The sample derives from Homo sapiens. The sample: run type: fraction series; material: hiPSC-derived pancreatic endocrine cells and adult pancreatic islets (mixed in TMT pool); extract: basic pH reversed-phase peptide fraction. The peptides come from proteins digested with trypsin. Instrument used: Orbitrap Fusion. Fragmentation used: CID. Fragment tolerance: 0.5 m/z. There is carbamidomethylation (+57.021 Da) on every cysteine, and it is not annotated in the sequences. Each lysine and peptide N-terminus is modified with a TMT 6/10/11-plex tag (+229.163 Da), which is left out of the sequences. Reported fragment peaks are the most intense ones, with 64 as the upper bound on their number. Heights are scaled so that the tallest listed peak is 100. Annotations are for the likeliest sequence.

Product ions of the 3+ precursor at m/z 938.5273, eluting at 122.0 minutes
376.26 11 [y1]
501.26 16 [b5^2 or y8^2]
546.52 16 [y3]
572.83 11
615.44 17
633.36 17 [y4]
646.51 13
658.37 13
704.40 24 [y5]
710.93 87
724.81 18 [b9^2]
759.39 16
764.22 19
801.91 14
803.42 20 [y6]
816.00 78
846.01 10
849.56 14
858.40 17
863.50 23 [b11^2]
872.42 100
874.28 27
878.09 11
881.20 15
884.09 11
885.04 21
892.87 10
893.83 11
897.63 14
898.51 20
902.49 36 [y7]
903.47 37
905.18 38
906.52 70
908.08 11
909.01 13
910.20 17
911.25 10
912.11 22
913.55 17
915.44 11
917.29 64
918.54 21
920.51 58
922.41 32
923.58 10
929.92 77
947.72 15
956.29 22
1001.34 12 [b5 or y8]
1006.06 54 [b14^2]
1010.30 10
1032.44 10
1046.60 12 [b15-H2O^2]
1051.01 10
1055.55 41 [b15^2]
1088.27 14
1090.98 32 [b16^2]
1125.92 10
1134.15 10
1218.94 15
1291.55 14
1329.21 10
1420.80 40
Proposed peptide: VKAEN(deam)GFQDNYSVVVASGLK [65%]; VKAENGFQ(deam)DNYSVVVASGLK [10%]; VKAENGFQDN(deam)YSVVVASGLK [10%]
The fragments leave the site open.
Organism: Homo sapiens
Measured neutral mass: 2812.560 Da